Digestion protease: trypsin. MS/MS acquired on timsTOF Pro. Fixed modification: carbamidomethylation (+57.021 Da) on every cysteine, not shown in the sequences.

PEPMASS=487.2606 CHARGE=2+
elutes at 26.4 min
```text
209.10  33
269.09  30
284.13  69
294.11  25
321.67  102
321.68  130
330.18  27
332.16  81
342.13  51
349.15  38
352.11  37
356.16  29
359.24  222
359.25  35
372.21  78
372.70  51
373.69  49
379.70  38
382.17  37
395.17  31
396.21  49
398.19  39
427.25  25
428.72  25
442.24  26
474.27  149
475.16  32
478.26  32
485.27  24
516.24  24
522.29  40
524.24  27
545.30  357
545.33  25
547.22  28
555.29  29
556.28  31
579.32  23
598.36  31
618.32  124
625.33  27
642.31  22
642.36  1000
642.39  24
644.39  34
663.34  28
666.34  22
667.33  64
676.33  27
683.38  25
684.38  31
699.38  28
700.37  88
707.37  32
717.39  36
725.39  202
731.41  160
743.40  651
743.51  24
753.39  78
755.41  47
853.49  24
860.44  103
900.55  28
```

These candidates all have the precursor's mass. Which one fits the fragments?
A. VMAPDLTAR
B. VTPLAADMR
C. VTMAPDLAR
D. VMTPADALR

D fits best. Per candidate, the matched b and y ions number 2 for A, 1 for B, 5 for C and 8 for D.

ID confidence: confident
What each peak is: 642.36 = y6, 743.40 = y7, 545.30 = y5, 359.24 = y3, 725.39 = y7-H2O, 474.27 = y4, 321.68 = y6++, 332.16 = b3, 372.21 = y7++, 478.26 = parent-H2O++, 625.33 = y6-NH3, 428.72 = y8-H2O++